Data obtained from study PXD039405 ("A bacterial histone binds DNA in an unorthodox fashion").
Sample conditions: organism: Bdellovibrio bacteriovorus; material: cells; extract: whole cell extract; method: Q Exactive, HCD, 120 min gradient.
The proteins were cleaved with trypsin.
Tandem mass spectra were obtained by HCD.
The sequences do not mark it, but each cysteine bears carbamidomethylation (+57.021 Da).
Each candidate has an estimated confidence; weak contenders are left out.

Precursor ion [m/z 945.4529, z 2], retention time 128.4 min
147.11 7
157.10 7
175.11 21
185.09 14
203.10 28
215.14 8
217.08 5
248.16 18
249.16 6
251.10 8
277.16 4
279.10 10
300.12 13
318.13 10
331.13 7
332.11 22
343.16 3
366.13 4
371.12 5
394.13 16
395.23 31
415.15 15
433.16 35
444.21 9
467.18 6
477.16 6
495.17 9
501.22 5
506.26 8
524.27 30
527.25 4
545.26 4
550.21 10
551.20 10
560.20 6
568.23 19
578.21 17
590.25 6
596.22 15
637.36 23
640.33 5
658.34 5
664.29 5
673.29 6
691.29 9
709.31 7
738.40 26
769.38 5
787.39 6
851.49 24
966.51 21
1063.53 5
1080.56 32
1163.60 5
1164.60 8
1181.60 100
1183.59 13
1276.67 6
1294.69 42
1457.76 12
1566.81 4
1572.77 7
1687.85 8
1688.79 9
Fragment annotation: {"y1+": 147.11, "a2+": 175.11, "b2-H2O+": 185.09, "b2+": 203.10, "internal LT": 215.14, "internal TD": 217.08, "y2+": 248.16, "internal YL-CO": 249.16, "internal DY-CO": 251.10, "internal YL": 277.16, "internal DY": 279.10, "b3-H2O+": 300.12, "b3+": 318.13, "internal TND": 331.13, "internal TDD": 332.11, "internal NDL": 343.16, "internal DDY": 394.13, "y3+": 395.23, "b4-H2O+": 415.15, "b4+": 433.16, "internal LTND": 444.21, "internal TDDY": 495.17, "y4-H2O+": 506.26, "y4+": 524.27, "a5+": 568.23, "b5-H2O+": 578.21, "b5+": 596.22, "y5+": 637.36, "b6-H2O+": 691.29, "b6+": 709.31, "y6+": 738.40, "y7+": 851.49, "y8+": 966.51, "y9-NH3+": 1063.53, "y9+": 1080.56, "y10-H2O+": 1163.60, "y10+": 1181.60, "y11-H2O+": 1276.67, "y11+": 1294.69, "y12+": 1457.76, "y13+": 1572.77}
Likeliest peptide: TTDDYLTNDLTLEFTK (99%)
PTMs: none; Error: -1.6 ppm; Explained intensity: 83%; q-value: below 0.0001; Taxon: Bdellovibrio bacteriovorus; Precursor neutral mass: 1888.891 Da